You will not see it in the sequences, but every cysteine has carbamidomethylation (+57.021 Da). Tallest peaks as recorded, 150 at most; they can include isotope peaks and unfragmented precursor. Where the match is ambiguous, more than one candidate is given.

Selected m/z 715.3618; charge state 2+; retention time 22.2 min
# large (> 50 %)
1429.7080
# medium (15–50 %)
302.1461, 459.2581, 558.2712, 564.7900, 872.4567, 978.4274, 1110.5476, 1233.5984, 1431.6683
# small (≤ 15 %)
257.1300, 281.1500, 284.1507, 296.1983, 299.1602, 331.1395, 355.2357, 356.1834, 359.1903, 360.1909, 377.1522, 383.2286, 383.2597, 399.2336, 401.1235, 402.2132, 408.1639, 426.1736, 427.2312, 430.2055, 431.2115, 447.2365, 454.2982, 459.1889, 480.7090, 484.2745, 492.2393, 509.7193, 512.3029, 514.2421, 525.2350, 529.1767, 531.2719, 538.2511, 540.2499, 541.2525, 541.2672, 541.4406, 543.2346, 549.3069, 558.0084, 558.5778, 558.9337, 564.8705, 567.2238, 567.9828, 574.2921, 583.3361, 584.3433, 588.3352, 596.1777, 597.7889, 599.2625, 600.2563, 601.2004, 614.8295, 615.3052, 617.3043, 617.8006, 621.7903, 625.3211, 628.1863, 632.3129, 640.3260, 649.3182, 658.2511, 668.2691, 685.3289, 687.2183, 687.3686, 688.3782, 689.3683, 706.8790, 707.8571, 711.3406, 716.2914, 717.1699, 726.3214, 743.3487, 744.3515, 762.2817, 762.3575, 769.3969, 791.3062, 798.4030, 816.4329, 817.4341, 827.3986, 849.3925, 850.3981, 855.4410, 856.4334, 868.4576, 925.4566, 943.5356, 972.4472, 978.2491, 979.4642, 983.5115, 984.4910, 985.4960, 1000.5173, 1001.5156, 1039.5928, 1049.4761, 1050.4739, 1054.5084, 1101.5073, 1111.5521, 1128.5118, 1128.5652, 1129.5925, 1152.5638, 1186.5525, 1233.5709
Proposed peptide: MAVQQGQIDVANR (probable)
Modifications: none | Chemical formula: C58H100N20O20S | Calculated mass: 1428.7143 Da | Intensity explained: 25% | Neutral mass: 1428.709 Da | Residues the ladder does not order: M1-V3, G6-Q7, A11-R13
Marked peaks: 360.1909 y3, 402.2132 a4, 427.2312 internal-AVQQ, 430.2055 b4, 431.2115 b4 isotope, 459.2581 y4, 492.2393 y9-NH3++, 540.2499 b5-H2O, 541.2525 b5-NH3, 558.2712 b5, 564.7900 y10++, 574.2921 y5, 687.3686 y6, 726.3214 b7-NH3, 743.3487 b7, 798.4030 y7-NH3, 855.4410 y8-NH3, 856.4334 b8, 872.4567 y8, 1000.5173 y9, 1001.5156 y9 isotope, 1110.5476 y10-H2O, 1111.5521 y10-H2O isotope, 1128.5652 y10

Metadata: The protein sample was treated with trypsin for digestion.